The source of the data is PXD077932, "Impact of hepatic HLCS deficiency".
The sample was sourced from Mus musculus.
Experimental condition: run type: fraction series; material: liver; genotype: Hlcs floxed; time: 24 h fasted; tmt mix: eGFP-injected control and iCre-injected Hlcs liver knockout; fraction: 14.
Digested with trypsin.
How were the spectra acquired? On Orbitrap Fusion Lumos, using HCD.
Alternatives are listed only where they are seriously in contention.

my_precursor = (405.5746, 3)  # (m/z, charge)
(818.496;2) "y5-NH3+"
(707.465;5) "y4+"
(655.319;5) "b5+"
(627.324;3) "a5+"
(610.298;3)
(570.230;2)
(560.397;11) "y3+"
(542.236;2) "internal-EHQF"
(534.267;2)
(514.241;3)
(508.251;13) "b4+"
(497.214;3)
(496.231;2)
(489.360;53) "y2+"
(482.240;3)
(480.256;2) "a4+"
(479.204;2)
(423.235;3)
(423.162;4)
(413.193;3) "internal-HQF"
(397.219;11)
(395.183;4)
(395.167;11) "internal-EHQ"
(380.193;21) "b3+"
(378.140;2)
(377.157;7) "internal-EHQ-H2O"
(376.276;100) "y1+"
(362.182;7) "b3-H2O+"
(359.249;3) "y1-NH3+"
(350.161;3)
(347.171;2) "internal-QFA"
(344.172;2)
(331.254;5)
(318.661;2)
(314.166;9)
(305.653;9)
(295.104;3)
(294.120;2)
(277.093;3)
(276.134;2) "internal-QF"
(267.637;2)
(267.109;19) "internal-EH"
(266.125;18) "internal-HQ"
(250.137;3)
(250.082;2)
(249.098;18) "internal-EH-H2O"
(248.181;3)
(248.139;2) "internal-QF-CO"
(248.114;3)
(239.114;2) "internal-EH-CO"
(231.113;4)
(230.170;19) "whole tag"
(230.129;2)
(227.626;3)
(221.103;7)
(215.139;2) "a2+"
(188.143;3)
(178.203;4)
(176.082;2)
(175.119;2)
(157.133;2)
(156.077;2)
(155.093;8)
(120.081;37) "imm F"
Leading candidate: LEHQFALK[+229.1629]
P(correct): 0.99
Matched intensity: 74%
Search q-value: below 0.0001
Protein: Lysosomal alpha-mannosidase (Man2b1, O09159)
Location: 918-925
Precursor neutral mass: 1213.702 Da
Order not shown by the fragments: L1-H3